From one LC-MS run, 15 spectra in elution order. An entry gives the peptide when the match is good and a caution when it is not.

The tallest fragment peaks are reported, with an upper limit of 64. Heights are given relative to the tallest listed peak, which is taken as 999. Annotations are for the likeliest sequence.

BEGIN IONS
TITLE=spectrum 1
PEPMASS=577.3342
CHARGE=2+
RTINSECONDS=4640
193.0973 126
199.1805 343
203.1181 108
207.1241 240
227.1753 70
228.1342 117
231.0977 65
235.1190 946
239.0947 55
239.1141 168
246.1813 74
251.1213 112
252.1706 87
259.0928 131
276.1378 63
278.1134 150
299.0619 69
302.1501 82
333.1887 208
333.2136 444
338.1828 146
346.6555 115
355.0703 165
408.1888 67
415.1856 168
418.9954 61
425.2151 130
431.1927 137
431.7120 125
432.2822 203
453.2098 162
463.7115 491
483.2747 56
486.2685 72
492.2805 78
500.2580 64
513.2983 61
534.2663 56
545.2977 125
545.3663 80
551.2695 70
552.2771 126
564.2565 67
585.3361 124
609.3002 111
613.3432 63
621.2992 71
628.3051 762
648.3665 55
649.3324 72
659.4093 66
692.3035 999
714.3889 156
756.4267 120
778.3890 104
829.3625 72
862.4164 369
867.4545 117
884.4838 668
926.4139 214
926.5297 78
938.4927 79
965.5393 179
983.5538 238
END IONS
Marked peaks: y8 (884.4838), y3 (333.2136), y9 (983.5538), y4 (432.2822), y9-H2O (965.5393), int(QN[Ammonia-loss]NI) (453.2098), y7 (756.4267), y8-NH3 (867.4545), b6 (609.3002), b3-H2O (252.1706), y5 (545.3663), y9(2+) (492.2805), y2 (246.1813), y6 (659.4093), y9-H2O(2+) (483.2747)
Proposed sequence: AVVQN[Ammonia-loss]NIVSVK (0.65)

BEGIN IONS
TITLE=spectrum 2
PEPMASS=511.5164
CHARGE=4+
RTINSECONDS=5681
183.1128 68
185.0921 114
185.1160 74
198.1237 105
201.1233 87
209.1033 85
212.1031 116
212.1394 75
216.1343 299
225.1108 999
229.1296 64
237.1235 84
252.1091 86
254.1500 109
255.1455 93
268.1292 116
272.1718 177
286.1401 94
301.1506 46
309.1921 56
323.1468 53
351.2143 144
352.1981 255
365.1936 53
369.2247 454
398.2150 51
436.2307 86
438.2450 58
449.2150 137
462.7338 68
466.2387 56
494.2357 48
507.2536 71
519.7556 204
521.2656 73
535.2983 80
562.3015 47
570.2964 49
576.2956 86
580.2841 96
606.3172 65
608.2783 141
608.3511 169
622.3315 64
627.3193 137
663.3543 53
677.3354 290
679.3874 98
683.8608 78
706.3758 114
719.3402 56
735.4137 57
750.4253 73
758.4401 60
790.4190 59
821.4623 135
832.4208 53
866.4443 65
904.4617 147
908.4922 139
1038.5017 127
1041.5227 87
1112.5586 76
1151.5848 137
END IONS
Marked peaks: y4-NH3(2+) (225.1108), y3 (369.2247), b2 (216.1343), y6 (677.3354), y3-NH3 (352.1981), y2 (272.1718), y8 (904.4617), y3-H2O (351.2143), y4-NH3 (449.2150), b12(2+) (627.3193), int(PN) (212.1031), int(PST-H2O) (268.1292), int(PS) (185.0921), y13(2+) (706.3758), b2-H2O (198.1237), y5 (580.2841), int(PST) (286.1401), y2-NH3 (255.1455), int(SL) (201.1233), y9 (1041.5227), int(HN) (252.1091), int(AHNL) (436.2307), int(AH) (209.1033), b13(2+) (683.8608), y10 (1112.5586), y3(2+) (185.1160), y9(2+) (521.2656), int(SL-H2O) (183.1128), y11(2+) (606.3172), y7 (790.4190), y4 (466.2387), b7 (719.3402), int(AHN) (323.1468), int(HNL) (365.1936), b8 (832.4208), b11(2+) (570.2964)
Proposed sequence: SKPSTMSLVAHNLPNN[Ammonia-loss]PPR (0.65) / SKPSTMSLVAHNLPN[Ammonia-loss]NPPR (0.05)
The fragments leave the site open.

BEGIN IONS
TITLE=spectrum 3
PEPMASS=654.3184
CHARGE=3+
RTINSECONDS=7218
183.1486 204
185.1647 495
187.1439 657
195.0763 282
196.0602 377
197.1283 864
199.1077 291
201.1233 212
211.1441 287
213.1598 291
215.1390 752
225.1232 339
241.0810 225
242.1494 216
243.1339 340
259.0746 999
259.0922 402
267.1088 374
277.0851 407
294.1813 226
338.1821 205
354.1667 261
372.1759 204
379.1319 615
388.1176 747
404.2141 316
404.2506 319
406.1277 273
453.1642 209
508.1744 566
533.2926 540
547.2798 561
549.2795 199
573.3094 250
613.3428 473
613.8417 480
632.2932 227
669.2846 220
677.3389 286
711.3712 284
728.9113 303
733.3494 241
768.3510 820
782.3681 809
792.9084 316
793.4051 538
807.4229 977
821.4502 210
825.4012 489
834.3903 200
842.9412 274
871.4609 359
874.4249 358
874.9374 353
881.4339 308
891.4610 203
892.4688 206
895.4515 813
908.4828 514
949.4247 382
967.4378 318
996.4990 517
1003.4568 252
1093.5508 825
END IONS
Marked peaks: b2 (197.1283), b7 (768.3510), y5 (533.2926), y8-H2O (949.4247), y4 (404.2506), y8 (967.4378), b8 (881.4339), y6-H2O (733.3494)
Proposed sequence: VPLDNNDLIDTW[Dioxidation]EGTVK (0.40)

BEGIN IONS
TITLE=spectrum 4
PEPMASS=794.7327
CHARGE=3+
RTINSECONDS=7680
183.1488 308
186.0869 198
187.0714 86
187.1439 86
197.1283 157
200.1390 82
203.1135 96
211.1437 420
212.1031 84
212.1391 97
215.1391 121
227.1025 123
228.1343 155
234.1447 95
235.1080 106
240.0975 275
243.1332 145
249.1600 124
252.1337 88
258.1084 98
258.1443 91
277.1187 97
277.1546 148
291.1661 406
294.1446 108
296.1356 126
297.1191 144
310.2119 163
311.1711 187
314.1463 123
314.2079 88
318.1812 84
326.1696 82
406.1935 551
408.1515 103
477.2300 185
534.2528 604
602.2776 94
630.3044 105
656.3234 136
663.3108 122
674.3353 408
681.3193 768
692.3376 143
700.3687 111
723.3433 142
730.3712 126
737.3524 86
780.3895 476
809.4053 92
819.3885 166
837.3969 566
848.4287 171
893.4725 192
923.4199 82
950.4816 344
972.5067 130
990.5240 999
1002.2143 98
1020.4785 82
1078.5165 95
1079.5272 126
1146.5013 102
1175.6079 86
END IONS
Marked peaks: y10 (990.5240), y7 (681.3193), y6 (534.2528), b7 (837.3969), y4 (406.1935), y8 (780.3895), int(PL) (211.1437), b6 (674.3353), y3 (291.1661), b8 (950.4816), int(PL-CO) (183.1488), int(EQ-H2O) (240.0975), int(QG) (186.0869), y9 (893.4725), y5 (477.2300), b7-H2O (819.3885), int(PLV) (310.2119), int(TL-H2O) (197.1283), int(LY) (277.1546), int(LE) (243.1332), b6-H2O (656.3234), y10-H2O (972.5067), b9 (1079.5272), int(LY-CO) (249.1600), int(QGQ) (314.1463), b2-NH3 (227.1025), y7-H2O (663.3108), int(TL) (215.1391), int(EQ) (258.1084), y2 (234.1447), a7 (809.4053), y12 (1175.6079), int(AN[Deamidated]) (187.0714), int(TL-CO) (187.1439)
Proposed sequence: KDDTTLYLEQGQPLVFGAN[Deamidated]GSK (0.99)
Theoretical neutral mass: 2381.1751 Da | Explained intensity: 73%

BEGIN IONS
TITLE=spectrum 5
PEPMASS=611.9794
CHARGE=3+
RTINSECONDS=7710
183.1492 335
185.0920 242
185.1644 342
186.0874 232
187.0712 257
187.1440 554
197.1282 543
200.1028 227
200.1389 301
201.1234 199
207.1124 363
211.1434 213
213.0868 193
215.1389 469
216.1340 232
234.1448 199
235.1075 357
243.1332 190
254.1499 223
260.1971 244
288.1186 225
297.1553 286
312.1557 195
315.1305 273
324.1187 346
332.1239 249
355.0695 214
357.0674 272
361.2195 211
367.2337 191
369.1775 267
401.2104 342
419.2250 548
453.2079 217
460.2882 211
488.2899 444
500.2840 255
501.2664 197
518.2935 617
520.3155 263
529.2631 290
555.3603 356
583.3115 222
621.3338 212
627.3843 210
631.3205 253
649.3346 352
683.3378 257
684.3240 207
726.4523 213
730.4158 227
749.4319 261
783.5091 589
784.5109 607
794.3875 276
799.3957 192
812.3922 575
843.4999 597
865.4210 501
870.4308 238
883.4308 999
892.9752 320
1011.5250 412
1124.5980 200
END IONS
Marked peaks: no ion series assigned
Proposed sequence: no reliable match

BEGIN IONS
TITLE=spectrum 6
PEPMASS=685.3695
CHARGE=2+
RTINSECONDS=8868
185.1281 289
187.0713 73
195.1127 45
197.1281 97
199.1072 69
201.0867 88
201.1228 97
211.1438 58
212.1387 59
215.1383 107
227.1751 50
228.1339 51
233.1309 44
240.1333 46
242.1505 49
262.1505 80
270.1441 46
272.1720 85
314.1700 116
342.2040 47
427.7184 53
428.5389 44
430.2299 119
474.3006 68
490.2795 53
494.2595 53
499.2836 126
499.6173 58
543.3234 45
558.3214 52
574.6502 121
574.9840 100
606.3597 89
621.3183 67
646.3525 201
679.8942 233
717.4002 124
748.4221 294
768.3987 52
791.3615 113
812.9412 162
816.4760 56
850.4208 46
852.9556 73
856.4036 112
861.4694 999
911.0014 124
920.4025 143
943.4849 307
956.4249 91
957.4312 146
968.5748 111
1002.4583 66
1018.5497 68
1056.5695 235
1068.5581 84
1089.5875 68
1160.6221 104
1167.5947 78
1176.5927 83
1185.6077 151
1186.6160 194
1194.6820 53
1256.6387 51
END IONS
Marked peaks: y9 (943.4849), b2 (185.1281), y10 (1056.5695), y6 (646.3525), y11 isotope (1186.6160), y11 (1185.6077), b3 (314.1700), y2 (262.1505), y11-H2O (1167.5947), y4 (474.3006), y12 (1256.6387)
Proposed sequence: LAEID[Dehydrated]SLGDLVSR (0.55) / LAEIDS[Dehydrated]LGDLVSR (0.30)
The fragments leave the site open.

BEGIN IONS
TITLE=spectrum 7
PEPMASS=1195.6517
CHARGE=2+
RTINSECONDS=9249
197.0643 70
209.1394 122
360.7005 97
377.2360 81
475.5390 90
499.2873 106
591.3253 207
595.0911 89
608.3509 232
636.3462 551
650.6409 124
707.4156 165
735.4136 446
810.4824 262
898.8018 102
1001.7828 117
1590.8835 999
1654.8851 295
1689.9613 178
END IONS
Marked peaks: y15-CH4SO (1590.8835), b6 (636.3462), b7 (735.4136), y15 (1654.8851), y8-CH4SO (810.4824), a6 (608.3509), y16-CH4SO (1689.9613), a7 (707.4156), b5 (499.2873)
Proposed sequence: GITNLHVPNDIIIDASM[Oxidation]PVVVR picked at isotope +1 (0.60)

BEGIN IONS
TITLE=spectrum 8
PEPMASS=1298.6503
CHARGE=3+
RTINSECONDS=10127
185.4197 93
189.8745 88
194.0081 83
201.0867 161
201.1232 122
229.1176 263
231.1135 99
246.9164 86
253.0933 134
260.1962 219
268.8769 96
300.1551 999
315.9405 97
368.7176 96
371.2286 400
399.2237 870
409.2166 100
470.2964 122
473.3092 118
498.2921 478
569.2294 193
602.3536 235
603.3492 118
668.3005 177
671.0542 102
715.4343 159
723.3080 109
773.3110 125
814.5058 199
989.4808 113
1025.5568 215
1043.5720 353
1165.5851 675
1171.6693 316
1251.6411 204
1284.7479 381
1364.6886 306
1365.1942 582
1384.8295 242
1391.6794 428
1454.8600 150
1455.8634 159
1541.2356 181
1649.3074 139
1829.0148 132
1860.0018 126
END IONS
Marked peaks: b3 (300.1551), b4 (399.2237), b11 (1165.5851), y25(2+) (1365.1942), b5 (498.2921), b13 (1391.6794), a4 (371.2286), y11 (1284.7479), y9 (1043.5720), y10 (1171.6693), b2 (229.1176), y5 (602.3536), y2 (260.1962), y9-H2O (1025.5568), y7 (814.5058), int(EA) (201.0867), y6 (715.4343), y13 isotope (1455.8634), y13 (1454.8600), y30(2+) (1649.3074), int(HD) (253.0933), y16 (1860.0018), a5 (470.2964), a2 (201.1232), y4 (473.3092)
Proposed sequence: VEAVVVSTQHDPEPAGMSEAEFQ[Deamidated]AVIKNDVIENVIK (0.75) / VEAVVVSTQHDPEPAGMSEAEFQAVIKNDVIENVIK picked at isotope +1 (0.10)
A deamidated peptide is hard to tell from a heavier isotope of the unmodified one.

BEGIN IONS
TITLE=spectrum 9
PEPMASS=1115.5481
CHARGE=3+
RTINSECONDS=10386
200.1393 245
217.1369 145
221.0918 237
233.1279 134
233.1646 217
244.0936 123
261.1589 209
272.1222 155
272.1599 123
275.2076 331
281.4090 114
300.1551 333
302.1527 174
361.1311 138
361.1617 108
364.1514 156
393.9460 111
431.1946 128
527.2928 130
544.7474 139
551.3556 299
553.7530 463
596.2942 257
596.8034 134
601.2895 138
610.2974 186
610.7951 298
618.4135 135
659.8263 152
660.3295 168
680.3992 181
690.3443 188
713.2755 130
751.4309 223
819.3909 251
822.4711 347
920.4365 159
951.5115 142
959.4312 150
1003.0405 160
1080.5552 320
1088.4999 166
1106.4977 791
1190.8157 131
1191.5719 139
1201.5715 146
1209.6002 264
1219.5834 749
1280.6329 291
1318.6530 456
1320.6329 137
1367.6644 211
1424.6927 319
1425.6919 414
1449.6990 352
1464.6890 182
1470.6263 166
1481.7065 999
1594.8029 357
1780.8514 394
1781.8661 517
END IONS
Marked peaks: y14 (1481.7065), b10 (1106.4977), b11 (1219.5834), y17 isotope (1781.8661), b10(2+) (553.7530), b12 (1318.6530), y13 isotope (1425.6919), y17 (1780.8514), y15 (1594.8029), b13 (1449.6990), y7 (822.4711), int(EGL) (300.1551), y2 (275.2076), y9 (1080.5552), y13 (1424.6927), y4 (551.3556), b11(2+) isotope (610.7951), y11 (1280.6329), y10 (1209.6002), y10-H2O(2+) (596.2942), b7 (819.3909), int(AK) (200.1393), y6 (751.4309), a2 (233.1646), y12 (1367.6644), b2 (261.1589), b6 (690.3443), b11(2+) (610.2974), y14-NH3 (1464.6890), y5 (680.3992), int(MIG) (302.1527), b12(2+) isotope (660.3295), b10-H2O (1088.4999), b8 (920.4365), int(AEY) (364.1514), int(EAA) (272.1222), b12(2+) (659.8263), b11-H2O (1201.5715), y8 (951.5115), b10-H2O(2+) (544.7474), y10-H2O (1191.5719), b11-H2O(2+) (601.2895), int(MIGE) (431.1946)
Proposed sequence: LFAKDDETEGLVMIGEIGGSAEEEAAEYIKK picked at isotope +2 (0.99)
Theoretical neutral mass: 3341.6225 Da | Explained intensity: 83%

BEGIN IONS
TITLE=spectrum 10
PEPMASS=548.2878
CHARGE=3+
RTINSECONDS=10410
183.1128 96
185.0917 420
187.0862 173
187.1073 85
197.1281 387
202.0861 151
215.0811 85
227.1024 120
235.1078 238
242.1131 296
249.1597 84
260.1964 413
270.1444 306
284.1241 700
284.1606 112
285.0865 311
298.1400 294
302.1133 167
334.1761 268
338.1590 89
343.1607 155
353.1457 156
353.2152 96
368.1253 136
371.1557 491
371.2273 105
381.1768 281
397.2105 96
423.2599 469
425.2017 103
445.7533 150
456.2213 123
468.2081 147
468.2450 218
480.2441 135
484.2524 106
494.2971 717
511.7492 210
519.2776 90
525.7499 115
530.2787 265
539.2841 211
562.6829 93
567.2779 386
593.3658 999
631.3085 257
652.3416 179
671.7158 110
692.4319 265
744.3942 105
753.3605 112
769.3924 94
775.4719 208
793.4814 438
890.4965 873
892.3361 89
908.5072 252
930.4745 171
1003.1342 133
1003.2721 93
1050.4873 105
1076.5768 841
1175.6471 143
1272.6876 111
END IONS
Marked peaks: y5 (593.3658), y8 (890.4965), y9 (1076.5768), y4 (494.2971), int(PGE) (284.1241), b4 (371.1557), y3 (423.2599), y7 (793.4814), b2 (185.0917), y2 (260.1964), int(PV) (197.1281), b6 (567.2779), b3 (242.1131), int(D[Dehydrated]TV) (298.1400), int(PGEP) (381.1768), int(VAY) (334.1761), y9-NH3(2+) (530.2787), y6 (692.4319), int(AY) (235.1078), a6 (539.2841), y7-H2O (775.4719), b4-H2O (353.1457), a4 (343.1607), y8(2+) (445.7533), b5 (468.2081), y10 (1175.6471), int(PGEPV) (480.2441), int(EP) (227.1024), b7 (753.3605), y11 (1272.6876), b10 (1050.4873), int(TVVA) (371.2273), int(D[Dehydrated]TVV) (397.2105), y14(3+) (519.2776)
Proposed sequence: SPGEPVWD[Dehydrated]TVVAYLK (0.80) / SPGEPVWDT[Dehydrated]VVAYLK (0.10)
The fragments leave the site open.

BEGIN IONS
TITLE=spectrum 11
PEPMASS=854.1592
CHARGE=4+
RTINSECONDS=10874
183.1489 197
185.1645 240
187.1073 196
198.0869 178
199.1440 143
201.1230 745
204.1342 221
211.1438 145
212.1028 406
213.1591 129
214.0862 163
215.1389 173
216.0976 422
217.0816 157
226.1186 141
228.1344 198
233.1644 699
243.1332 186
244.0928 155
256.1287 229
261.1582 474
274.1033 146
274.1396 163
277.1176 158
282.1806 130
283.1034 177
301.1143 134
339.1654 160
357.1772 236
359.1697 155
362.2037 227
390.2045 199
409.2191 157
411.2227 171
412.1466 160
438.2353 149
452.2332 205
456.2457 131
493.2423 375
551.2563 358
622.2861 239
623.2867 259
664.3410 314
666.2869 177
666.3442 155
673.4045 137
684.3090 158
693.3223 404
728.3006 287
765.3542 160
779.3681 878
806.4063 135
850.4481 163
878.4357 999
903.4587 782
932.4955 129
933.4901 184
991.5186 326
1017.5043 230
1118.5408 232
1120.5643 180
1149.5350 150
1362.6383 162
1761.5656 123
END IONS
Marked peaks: y8 (903.4587), b2 (201.1230), y2 (261.1582), y6 (693.3223), y4 (493.2423), y5 isotope (623.2867), y5 (622.2861), b4-H2O (357.1772), y10 (1118.5408), y9 (1017.5043), int(VSS-H2O) (256.1287), y3 (362.2037), y8(2+) (452.2332), int(PLAE) (411.2227), int(VSS) (274.1396), y7 (806.4063), b5-H2O (456.2457), int(PLA) (282.1806)
Proposed sequence: TVSSVVSSFFATSQLSQFM[Oxidation]DQTNPLAEMTNK picked at isotope +2 (0.90)
Theoretical neutral mass: 3410.6010 Da | Explained intensity: 33%

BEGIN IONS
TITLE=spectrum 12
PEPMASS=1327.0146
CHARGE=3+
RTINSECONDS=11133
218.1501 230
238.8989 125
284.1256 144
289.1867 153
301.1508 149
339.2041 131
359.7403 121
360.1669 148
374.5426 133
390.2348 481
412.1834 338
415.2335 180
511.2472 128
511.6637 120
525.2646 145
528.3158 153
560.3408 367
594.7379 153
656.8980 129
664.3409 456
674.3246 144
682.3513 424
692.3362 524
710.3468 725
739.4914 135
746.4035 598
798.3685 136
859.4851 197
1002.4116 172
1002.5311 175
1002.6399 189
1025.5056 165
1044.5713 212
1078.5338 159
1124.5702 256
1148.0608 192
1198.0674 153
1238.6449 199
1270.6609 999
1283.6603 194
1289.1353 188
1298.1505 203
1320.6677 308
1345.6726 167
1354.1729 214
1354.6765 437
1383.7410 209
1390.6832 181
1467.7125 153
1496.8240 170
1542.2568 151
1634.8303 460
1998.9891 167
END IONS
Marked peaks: y13 (1270.6609), b6 (710.3468), y8 (746.4035), b6-H2O (692.3362), y4 (390.2348), b24(2+) isotope (1354.6765), a6 (682.3513), y6 (560.3408), int(PEGQ) (412.1834), prec-NH3(3+) (1320.6677), b10 (1124.5702), y2 (218.1501), b24(2+) (1354.1729), y11 (1044.5713), y14 (1383.7410), y9 (859.4851), b23-NH3(2+) (1289.1353), int(PFAV) (415.2335), y15 (1496.8240), b24-NH3(2+) (1345.6726), b9 (1025.5056), b19(2+) (1078.5338), y3 (289.1867), int(PFAVL) (528.3158), int(PEGQI) (525.2646), int(PEG) (284.1256), b3-H2O (339.2041)
Proposed sequence: EKVESHPFAVLIGEFDHYGHTSLLPEGQIGEGITAAK picked at isotope +2 (0.90)
Theoretical neutral mass: 3976.0007 Da | Explained intensity: 64%

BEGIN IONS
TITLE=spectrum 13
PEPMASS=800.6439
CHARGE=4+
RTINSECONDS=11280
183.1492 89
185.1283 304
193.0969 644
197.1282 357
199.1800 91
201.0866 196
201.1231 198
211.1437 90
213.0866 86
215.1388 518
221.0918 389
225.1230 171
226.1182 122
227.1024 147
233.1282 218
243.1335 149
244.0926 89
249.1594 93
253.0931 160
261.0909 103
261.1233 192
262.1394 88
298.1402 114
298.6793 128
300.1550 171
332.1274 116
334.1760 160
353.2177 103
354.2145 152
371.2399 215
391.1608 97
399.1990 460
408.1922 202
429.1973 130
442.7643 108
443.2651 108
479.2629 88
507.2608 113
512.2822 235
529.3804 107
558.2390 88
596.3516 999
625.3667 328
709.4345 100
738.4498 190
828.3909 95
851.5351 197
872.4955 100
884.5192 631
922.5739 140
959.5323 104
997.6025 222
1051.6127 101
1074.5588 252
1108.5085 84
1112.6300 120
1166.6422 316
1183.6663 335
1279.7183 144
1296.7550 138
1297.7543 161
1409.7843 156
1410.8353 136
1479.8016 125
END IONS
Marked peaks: a2 (193.0969), y3 (399.1990), b2 (221.0918), y5 (625.3667), y10 (1166.6422), y4 (512.2822), int(PYF) (408.1922), y7 (851.5351), y6 (738.4498), b3 (334.1760), y11 (1279.7183), y8 (922.5739), int(AELD) (429.1973), y13 (1479.8016), int(MEA) (332.1274), int(PYFV) (507.2608), y9 (1051.6127), b7 (828.3909), int(LIHD) (479.2629), y2 (262.1394)
Proposed sequence: GYLSPYFVTNSETMEAELDEALILIHDK picked at isotope +1 (0.95)
Theoretical neutral mass: 3197.5478 Da | Explained intensity: 34%

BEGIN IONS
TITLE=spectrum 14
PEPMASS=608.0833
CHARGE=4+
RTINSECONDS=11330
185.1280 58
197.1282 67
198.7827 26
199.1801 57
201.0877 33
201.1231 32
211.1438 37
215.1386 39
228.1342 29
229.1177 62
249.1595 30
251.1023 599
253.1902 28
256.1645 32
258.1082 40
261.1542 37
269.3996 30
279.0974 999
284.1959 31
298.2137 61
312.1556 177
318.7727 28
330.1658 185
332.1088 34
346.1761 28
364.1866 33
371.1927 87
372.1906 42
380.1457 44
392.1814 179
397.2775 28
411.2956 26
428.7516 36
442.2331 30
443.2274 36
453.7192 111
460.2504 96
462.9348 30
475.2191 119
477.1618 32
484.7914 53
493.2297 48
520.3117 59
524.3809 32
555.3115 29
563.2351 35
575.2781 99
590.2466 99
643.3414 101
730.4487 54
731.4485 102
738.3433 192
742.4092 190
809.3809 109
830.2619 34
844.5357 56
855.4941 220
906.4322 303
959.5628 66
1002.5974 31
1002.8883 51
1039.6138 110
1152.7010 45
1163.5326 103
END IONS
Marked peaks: y8 (906.4322), b9 (855.4941), y6 (738.3433), b8 (742.4092), y8(2+) (453.7192), b11 (1039.6138), y7 (809.3809), y11 (1163.5326), b7 (643.3414), y5 (575.2781), y4 (460.2504), int(EAVA) (371.1927), int(IIA) (298.2137), b11(2+) (520.3117), b10(2+) (484.7914), b12 (1152.7010), y3-NH3 (372.1906), int(GEA) (258.1082), y2 (261.1542), y4-NH3 (443.2274), int(AVI) (284.1959), int(IIAL) (411.2956)
Proposed sequence: SKGEAVAVIIALIGAEPAYDAQNK picked at isotope +1 (0.99)
Theoretical neutral mass: 2427.3009 Da | Explained intensity: 36%

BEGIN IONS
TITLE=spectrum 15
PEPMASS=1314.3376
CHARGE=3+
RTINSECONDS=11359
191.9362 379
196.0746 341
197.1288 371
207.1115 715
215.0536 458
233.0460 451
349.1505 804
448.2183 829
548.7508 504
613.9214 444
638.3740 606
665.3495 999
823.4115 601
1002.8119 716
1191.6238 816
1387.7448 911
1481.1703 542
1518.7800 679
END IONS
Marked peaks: y5 (665.3495), y13 (1387.7448), b4 (448.2183), y11 (1191.6238), b3 (349.1505), a2 (207.1115), y14 (1518.7800), y7 (823.4115), int(PV) (197.1288)
Proposed sequence: SFNVVIADGMVMAQSIASGAQPFVMPVPTAVSAPQQHR picked at isotope +2 (0.60)

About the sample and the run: The analysed material came from Chlorobaculum tepidum TLS. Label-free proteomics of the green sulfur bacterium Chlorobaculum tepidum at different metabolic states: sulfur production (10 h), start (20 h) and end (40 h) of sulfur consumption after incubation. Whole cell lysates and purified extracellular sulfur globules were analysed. Recorded for this sample: material: whole cell lysate; time: 20 hours post incubation. Proteins were digested with trypsin. Fragmented by HCD.